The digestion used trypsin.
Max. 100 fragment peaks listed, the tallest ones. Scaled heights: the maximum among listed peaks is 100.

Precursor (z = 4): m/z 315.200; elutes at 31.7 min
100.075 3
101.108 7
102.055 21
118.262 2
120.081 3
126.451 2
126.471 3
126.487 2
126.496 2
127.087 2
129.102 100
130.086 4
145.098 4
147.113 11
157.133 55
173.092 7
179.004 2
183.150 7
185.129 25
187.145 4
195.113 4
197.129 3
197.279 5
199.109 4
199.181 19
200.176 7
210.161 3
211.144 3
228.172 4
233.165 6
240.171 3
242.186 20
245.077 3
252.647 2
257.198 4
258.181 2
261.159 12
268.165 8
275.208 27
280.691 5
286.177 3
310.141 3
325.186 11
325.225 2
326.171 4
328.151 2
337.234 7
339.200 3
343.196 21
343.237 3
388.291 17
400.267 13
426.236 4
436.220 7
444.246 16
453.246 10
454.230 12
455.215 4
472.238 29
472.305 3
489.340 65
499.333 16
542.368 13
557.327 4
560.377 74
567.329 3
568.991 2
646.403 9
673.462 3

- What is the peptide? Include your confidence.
  1. KVDELLATLKK	near certain, 99%

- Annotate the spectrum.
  [(147.113, "y1"), (275.208, "y2"), (388.291, "y3"), (489.340, "y4"), (560.377, "y5"), (280.691, "y5^2"), (673.462, "y6"), (337.234, "y6^2"), (228.172, "b2"), (343.196, "b3"), (472.238, "b4"), (129.102, "y1-18"), (130.086, "y1-17"), (257.198, "y2-18"), (258.181, "y2-17"), (542.368, "y5-18"), (210.161, "b2-18"), (211.144, "b2-17"), (325.186, "b3-18"), (326.171, "b3-17"), (454.230, "b4-18"), (455.215, "b4-17"), (101.108, "a1"), (200.176, "a2"), (444.246, "a4"), (145.098, "int. AT-28"), (157.133, "int. LA-28"), (173.092, "int. AT"), (185.129, "int. LA"), (242.186, "int. LK"), (245.077, "int. DE"), (268.165, "int. LAT-18"), (286.177, "int. LAT"), (325.225, "int. TLK-18"), (343.237, "int. TLK"), (102.055, "immonium E")]

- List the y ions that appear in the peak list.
  y1, y2, y3, y4, y5 and y6.

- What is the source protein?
  Proline--tRNA ligase (SMACR_01158, A0A8S8ZFQ8), residues 347 to 357.

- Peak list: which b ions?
  b2, b3 and b4.

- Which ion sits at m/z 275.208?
  The ion y2 gives the peak at m/z 275.208; it corresponds to the last 2 residues (KK), charge 1+.